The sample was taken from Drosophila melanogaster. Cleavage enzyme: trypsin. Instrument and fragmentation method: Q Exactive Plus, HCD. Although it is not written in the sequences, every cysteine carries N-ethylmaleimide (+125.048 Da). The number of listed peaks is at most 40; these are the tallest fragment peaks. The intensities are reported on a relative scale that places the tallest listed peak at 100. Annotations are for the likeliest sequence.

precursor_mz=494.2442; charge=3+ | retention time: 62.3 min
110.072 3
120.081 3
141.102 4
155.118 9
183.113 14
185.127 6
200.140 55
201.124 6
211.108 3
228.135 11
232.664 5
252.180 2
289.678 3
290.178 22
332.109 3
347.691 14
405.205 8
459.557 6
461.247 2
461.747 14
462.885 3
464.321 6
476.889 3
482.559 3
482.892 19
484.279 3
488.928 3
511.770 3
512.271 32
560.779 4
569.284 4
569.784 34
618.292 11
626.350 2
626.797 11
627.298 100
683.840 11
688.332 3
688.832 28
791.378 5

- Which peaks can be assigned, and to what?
  y1 = 185.127 | a2 = 200.140 | b2-NH3 = 211.108 | b2 = 228.135 | y3²⁺ = 232.664 | y4²⁺ = 290.178 | internal DDT = 332.109 | y5²⁺ = 347.691 | y6²⁺ = 405.205 | y7²⁺ = 461.747 | y3 = 464.321 | y8²⁺ = 512.271 | y9-H2O²⁺ = 560.779 | y9²⁺ = 569.784 | y10-H2O²⁺ = 618.292 | y10²⁺ = 627.298 | y11²⁺ = 683.840

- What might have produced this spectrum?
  {"NLDDTIDDDR[Label:13C(6)15N(4)]LR[Label:13C(6)15N(4)]": 0.99}